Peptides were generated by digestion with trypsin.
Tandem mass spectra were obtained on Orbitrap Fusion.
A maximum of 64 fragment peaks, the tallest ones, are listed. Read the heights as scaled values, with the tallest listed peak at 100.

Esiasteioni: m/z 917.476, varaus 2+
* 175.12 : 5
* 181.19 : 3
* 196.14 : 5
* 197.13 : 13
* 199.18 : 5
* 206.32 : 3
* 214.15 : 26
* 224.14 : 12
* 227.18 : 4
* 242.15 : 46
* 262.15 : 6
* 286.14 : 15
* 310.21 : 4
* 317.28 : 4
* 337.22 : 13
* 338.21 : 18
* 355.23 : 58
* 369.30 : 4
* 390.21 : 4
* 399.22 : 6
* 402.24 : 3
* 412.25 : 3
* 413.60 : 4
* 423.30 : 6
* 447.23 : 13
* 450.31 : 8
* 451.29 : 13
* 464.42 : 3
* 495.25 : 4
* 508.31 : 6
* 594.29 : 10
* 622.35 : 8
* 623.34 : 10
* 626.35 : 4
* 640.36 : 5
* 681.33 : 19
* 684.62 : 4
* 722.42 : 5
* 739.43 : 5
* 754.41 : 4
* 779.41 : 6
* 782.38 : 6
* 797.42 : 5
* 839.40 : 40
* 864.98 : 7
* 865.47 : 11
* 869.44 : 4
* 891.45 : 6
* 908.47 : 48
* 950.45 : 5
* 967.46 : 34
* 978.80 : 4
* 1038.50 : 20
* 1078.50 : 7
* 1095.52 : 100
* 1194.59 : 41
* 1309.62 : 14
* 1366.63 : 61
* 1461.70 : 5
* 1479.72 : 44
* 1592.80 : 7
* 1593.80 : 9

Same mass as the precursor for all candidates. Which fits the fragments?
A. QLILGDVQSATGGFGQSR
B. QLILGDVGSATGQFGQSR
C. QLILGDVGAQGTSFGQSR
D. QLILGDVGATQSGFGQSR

The answer is C, QLILGDVGAQGTSFGQSR. Count the b and y ions that match: 16 for A, 16 for B, 20 for C and 17 for D.

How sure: confident
Assignments: 175.12 is y1; 262.15 is y2; 390.21 is y3; 447.23 is y4; 594.29 is y5; 681.33 is y6; 782.38 is y7; 839.40 is y8; 967.46 is y9; 1038.50 is y10; 1095.52 is y11; 1194.59 is y12; 1309.62 is y13; 1366.63 is y14; 1479.72 is y15; 1592.80 is y16; 242.15 is b2; 355.23 is b3; 640.36 is b6; 739.43 is b7; 1078.50 is y11-NH3; 1461.70 is y15-H2O; 224.14 is b2-H2O; 337.22 is b3-H2O; 338.21 is b3-NH3; 450.31 is b4-H2O; 451.29 is b4-NH3; 508.31 is b5-NH3; 622.35 is b6-H2O; 623.34 is b6-NH3; 722.42 is b7-NH3; 214.15 is a2; 908.47 is prec-H2O^2; 199.18 is int. LI-CO; 227.18 is int. LI; 286.14 is int. LGD; 399.22 is int. ILGD; 1593.80 is y16 iso1